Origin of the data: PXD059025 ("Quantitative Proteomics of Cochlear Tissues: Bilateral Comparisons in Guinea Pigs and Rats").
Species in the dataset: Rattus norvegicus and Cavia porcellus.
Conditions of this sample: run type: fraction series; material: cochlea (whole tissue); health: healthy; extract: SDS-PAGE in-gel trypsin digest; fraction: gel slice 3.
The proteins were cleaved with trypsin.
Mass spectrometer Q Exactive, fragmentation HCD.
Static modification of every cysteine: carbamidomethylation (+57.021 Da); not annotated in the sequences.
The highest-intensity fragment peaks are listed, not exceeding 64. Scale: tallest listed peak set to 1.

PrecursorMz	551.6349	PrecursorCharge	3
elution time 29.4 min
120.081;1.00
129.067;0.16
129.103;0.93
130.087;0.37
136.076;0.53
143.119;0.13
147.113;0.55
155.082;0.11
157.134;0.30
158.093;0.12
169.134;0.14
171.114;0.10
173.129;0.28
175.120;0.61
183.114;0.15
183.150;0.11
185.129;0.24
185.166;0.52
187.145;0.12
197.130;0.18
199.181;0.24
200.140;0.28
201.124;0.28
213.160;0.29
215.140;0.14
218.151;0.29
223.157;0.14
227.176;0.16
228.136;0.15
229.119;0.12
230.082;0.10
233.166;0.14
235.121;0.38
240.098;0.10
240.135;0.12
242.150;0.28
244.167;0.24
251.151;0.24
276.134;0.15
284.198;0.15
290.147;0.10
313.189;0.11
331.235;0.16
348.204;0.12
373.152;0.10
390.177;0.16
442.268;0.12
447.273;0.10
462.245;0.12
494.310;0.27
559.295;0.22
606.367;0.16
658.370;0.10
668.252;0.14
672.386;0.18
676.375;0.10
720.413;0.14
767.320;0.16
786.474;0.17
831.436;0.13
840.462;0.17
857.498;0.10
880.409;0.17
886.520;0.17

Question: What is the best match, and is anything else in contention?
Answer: VPHLAGTEQNFQLAK
ID confidence: 99%

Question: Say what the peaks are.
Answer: 147.113 is y1; 218.151 is y2; 331.235 is y3; 606.367 is y5; 720.413 is y6; 197.130 is b2; 447.273 is b4; 676.375 is b7; 129.103 is y1-H2O; 130.087 is y1-NH3; 200.140 is y2-H2O; 201.124 is y2-NH3; 442.268 is y4-NH3; 831.436 is y7-NH3; 658.370 is b7-H2O; 169.134 is a2; 242.150 is internal LAG; 313.189 is internal QLA; 348.204 is internal PHL; 390.177 is internal QNF; 120.081 is F immonium